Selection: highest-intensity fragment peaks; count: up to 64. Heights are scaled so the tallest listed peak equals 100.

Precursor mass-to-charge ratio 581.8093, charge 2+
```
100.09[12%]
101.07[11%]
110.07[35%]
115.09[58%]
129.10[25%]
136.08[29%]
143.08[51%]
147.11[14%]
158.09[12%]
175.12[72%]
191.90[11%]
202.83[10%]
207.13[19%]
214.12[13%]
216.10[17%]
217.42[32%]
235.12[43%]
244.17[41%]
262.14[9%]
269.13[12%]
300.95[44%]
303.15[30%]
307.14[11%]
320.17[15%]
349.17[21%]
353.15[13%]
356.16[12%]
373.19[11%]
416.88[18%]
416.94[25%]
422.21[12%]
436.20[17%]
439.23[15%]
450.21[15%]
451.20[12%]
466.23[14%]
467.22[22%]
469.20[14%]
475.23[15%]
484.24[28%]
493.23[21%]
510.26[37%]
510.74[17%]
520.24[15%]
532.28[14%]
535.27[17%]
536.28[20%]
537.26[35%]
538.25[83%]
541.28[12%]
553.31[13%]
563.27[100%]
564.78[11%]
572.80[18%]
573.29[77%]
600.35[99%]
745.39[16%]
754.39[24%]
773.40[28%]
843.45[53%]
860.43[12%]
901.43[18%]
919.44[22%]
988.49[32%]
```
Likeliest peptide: YRNEPLSQR
Match confidence: fairly confident
Lower-ranked matches: none
PTMs: none
Molecular formula: C49H79N17O16
Calculated monoisotopic mass: 1161.5891 Da
Protein match: Regulatory protein RecX (recX, A0A9Q3SXF8)
Residues: 228-236
Organism: Leuconostoc gasicomitatum
Stretches of unproven order: Y1-R2, N3-E4, P5-L6
Matched peaks: 175.12 is y1 +R, 600.35 is y5, 843.45 is y7 +NE, 320.17 is b2 +YR, 563.27 is b4 +NE, 773.40 is b6 +PL, 860.43 is b7 +S, 988.49 is b8 +Q, 158.09 is y1-NH3, 373.19 is y3-NH3, 303.15 is b2-NH3, 422.21 is b7-NH3²⁺, 572.80 is precursor-H2O²⁺, 573.29 is precursor-NH3²⁺, 101.07 is imm Q, 136.08 is imm Y

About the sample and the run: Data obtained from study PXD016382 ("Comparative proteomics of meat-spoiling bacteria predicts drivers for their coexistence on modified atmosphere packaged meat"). Conditions of this sample: material: bacterial cells; medium: meat simulation medium; time: exponential growth phase. enzyme=trypsin. Tandem mass spectra were obtained on Q Exactive HF-X by means of HCD fragmentation.